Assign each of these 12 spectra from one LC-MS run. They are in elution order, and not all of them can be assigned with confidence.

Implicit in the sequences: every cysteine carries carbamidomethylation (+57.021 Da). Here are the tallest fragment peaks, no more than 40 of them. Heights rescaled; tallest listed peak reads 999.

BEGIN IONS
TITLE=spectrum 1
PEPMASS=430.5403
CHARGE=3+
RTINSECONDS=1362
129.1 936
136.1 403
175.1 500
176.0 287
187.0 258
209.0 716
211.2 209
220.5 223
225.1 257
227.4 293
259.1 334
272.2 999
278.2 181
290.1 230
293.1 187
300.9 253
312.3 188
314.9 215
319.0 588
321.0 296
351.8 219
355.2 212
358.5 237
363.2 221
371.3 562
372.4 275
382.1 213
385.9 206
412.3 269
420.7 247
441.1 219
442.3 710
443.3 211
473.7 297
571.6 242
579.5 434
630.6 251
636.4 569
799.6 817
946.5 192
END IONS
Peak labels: y1 at 175.1; y2 at 272.2; y3 at 371.3; y4 at 442.3; y5 at 579.5; y6 at 636.4; y6++ at 319.0; y7 at 799.6; y8 at 946.5; y8++ at 473.7; b2 at 129.1; b4-H2O at 225.1; imm(Y) at 136.1; y4 isotope at 443.3
Putative peptide: AGGGTM(ox)YGHAVPR
ID confidence: 0.99
Intensity explained: 53% | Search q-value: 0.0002 | Taxon: Deinococcus radiodurans

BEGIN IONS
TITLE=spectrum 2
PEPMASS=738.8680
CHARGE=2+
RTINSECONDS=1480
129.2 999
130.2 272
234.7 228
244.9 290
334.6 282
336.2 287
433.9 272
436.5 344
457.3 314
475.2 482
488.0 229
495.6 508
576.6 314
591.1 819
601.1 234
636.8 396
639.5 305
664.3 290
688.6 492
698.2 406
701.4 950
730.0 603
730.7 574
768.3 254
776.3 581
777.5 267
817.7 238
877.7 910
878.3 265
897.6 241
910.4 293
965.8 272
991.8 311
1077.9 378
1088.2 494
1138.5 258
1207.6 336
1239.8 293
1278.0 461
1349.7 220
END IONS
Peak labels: y5 at 475.2; y8 at 776.3; y9 at 877.7; y11 at 1077.9; y13 at 1278.0; y13++ at 639.5; b7 at 701.4; precursor-H2O++ at 730.0; y8 isotope at 777.5
Putative peptide: KAAESLTGDEATGAR
ID confidence: 0.90
Intensity explained: 31% | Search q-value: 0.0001 | Taxon: Deinococcus radiodurans

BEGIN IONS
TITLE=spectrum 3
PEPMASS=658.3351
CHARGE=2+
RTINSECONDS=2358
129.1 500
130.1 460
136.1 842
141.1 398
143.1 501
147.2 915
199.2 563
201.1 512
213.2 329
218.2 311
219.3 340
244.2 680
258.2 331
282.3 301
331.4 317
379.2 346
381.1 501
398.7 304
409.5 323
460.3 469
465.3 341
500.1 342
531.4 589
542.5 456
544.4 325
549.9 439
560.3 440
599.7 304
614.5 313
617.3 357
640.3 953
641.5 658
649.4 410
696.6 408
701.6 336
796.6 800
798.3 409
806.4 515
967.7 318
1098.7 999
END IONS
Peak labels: y1 at 147.2; y2 at 218.2; y4 at 460.3; y5 at 531.4; y7 at 796.6; b10 at 1098.7; precursor-H2O++ at 649.4
Putative peptide: YGEGLHQAIEAK
ID confidence: 0.90
Intensity explained: 24% | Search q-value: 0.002 | Taxon: Deinococcus radiodurans

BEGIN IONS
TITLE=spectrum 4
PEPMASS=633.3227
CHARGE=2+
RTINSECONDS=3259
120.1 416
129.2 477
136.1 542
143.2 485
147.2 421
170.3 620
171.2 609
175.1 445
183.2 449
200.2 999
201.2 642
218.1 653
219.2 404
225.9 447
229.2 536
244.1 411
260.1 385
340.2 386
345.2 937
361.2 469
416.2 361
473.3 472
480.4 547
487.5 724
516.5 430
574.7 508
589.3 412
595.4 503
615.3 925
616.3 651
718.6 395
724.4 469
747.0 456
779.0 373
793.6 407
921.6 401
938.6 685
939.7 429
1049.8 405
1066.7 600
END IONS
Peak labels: y1 at 147.2; y4 at 480.4; y5 at 595.4; y6 at 724.4; y8 at 938.6; y9 at 1066.7; b2 at 200.2; y1-H2O at 129.2; b2-NH3 at 183.2; imm(Y) at 136.1; y8 isotope at 939.7
Putative peptide: AQQTLEDYGIK
ID confidence: 0.99
Intensity explained: 29% | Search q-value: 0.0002 | Taxon: Deinococcus radiodurans

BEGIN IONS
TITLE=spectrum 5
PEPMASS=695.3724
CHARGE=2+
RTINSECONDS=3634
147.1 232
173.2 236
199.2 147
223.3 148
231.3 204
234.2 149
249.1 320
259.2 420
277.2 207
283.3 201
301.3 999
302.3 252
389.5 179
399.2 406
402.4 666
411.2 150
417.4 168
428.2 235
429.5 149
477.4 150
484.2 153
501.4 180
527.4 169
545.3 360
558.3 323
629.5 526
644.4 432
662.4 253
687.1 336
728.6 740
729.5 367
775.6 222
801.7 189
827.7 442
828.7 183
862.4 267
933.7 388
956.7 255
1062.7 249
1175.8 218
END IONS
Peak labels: y1 at 147.1; y3 at 301.3; y4 at 402.4; y5 at 501.4; y6 at 558.3; y7 at 629.5; y8 at 728.6; y9 at 827.7; b2 at 277.2; b6 at 662.4; y3-H2O at 283.3; b2-H2O at 259.2; b5-H2O at 545.3; b6-H2O at 644.4; a2 at 249.1; y8 isotope at 729.5; y9 isotope at 828.7
Putative peptide: EFGTQVVAGVTPGK
ID confidence: 0.99
Intensity explained: 58% | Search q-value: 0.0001 | Taxon: Deinococcus radiodurans

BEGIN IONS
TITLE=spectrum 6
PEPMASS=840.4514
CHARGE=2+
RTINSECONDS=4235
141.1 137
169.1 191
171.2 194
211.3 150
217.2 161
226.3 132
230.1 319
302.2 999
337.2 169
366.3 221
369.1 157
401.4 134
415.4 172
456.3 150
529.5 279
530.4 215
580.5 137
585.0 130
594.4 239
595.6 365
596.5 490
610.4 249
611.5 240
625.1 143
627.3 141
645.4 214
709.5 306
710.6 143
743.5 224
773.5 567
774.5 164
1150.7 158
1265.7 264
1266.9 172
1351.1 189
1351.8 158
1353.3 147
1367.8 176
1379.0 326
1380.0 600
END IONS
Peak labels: y3 at 302.2; y6 at 627.3; b7 at 743.5; b13 at 1379.0; y4 or b4 at 415.4; y12 or b12 at 1265.7
Putative peptide: VDVTEQAGRPLVIPAD
ID confidence: 0.90
Intensity explained: 22% | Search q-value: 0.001 | Taxon: Deinococcus radiodurans

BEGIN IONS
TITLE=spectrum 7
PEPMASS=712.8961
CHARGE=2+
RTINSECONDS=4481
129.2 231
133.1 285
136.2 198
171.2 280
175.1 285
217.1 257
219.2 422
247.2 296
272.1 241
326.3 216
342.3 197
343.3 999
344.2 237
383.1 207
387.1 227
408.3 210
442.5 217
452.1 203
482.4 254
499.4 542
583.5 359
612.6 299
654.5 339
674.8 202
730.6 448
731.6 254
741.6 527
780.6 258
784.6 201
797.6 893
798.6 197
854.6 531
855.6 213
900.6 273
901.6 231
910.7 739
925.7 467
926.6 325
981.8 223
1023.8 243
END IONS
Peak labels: y1 at 175.1; y3 at 343.3; y4 at 442.5; y5 at 499.4; y6 at 612.6; y8 at 797.6; y9 at 910.7; y10 at 1023.8; y3-NH3 at 326.3; y5-NH3 at 482.4; y8-NH3 at 780.6; y8 isotope at 798.6
Putative peptide: GSQELLGQLGVPAR
ID confidence: 0.99
Intensity explained: 39% | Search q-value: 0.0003 | Taxon: Deinococcus radiodurans

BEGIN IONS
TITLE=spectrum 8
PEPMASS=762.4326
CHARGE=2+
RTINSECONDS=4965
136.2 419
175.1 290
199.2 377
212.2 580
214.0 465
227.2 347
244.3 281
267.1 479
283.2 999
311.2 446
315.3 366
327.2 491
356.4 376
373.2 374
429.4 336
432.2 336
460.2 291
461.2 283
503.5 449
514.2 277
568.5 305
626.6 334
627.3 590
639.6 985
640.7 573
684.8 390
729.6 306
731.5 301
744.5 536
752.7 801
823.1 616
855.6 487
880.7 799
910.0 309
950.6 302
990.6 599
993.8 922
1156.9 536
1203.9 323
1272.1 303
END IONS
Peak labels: y2 at 244.3; y3 at 315.3; y4 at 429.4; y6 at 639.6; y7 at 752.7; y8 at 880.7; y9 at 993.8; y10 at 1156.9; y12++ at 684.8; b6-H2O at 626.6; imm(Y) at 136.2
Putative peptide: VGPNYLQLPINAPK
ID confidence: 0.99
Intensity explained: 33% | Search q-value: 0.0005 | Taxon: Deinococcus radiodurans

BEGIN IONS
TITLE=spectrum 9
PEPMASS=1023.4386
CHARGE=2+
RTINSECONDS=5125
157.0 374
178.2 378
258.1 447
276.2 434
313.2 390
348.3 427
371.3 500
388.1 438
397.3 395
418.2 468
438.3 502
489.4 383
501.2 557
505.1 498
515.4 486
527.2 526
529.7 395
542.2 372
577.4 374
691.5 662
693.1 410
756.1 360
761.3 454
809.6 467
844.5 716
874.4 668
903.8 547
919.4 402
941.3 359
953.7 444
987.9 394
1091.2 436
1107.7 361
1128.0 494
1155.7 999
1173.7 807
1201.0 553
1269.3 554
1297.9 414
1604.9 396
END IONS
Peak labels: y4 at 418.2; y5 at 505.1; y7 at 691.5; y9 at 953.7; y11 at 1155.7; b4 at 388.1; b4-NH3 at 371.3; b7-NH3 at 761.3; b8-NH3 at 874.4
Putative peptide: NSADFDQLSDYVADSGEGR
ID confidence: 0.90
Intensity explained: 27% | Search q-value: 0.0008 | Taxon: Deinococcus radiodurans

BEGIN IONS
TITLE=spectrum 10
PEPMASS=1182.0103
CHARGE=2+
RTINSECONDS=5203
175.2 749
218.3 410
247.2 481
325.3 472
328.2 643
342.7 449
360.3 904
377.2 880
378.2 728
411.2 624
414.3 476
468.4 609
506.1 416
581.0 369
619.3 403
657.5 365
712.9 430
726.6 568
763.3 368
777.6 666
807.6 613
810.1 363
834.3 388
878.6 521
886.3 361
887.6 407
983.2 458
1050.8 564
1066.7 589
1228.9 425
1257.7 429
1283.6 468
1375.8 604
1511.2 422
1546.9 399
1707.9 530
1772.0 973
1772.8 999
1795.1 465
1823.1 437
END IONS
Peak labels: y1 at 175.2; y3 at 377.2; y13 at 1375.8; y15 at 1546.9; y17 at 1772.0; b2-H2O at 247.2; y17 isotope at 1772.8
Putative peptide: YTLVDPQGNFGSM(ox)DGDMAAAMR
ID confidence: 0.45
Close rivals: YTLVDPQGNFGSMDGDM(ox)AAAMR (confidence 0.40)
The peaks do not settle the modification site.
Taxon: Deinococcus radiodurans

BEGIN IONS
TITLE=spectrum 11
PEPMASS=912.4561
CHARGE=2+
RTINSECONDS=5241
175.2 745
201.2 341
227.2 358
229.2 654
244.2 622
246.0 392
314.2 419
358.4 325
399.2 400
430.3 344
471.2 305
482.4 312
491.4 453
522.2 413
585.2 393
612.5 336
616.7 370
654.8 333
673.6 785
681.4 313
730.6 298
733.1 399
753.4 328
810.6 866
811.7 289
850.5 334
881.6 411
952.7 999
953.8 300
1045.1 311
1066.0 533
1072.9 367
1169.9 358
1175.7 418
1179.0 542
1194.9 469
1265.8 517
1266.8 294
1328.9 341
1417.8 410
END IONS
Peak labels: y1 at 175.2; y2 at 246.0; y4 at 430.3; y5 at 616.7; y6 at 673.6; y7 at 810.6; y8 at 881.6; y9 at 952.7; y10 at 1066.0; y11 at 1194.9; y12 at 1265.8; b2 at 229.2; b3 at 358.4; a2 at 201.2; y7 isotope at 811.7; y9 isotope at 953.8; y12 isotope at 1266.8
Putative peptide: DLENSAELAAHGWALAR
ID confidence: 0.99
Intensity explained: 50% | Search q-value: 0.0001 | Taxon: Deinococcus radiodurans

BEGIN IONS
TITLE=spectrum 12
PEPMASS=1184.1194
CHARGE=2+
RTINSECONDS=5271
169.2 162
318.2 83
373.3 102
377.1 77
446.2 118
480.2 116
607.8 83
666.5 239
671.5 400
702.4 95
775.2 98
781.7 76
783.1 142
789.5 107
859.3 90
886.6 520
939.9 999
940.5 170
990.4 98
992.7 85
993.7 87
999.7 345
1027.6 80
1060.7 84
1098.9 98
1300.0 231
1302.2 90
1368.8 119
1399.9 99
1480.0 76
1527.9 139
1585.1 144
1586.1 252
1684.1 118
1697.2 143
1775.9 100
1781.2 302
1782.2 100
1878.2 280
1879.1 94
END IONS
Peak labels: y7 at 671.5; y9 at 886.6; y10 at 999.7; y11 at 1098.9; y13 at 1300.0; y15 at 1527.9; y16 at 1585.1; y17 at 1684.1; y18 at 1781.2; y19 at 1878.2; y19++ at 939.9; b13 at 1368.8; b16 at 1697.2; y8-H2O at 781.7; b6-H2O at 666.5; y18 isotope at 1782.2; y19 isotope at 1879.1
Putative peptide: VYLNPPVGEVSNVISQPAADAAR
ID confidence: 0.90
Intensity explained: 64% | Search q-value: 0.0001 | Taxon: Deinococcus radiodurans

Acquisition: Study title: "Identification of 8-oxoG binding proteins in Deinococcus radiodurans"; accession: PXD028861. The origin of the sample is Deinococcus radiodurans R1 = ATCC 13939 = DSM 20539. The sample: strain: R1 (ATCC 13939); material: whole-cell lysate; genotype: wild type; treatment: 8-oxoG-modified RNA bait; medium: TGY; time: harvested at OD600 0.8; extract: RNA affinity pull-down eluate. The proteins were cleaved with trypsin. The technique used to fragment the peptides was HCD. MS2 resolution: low (0.5 m/z tolerance).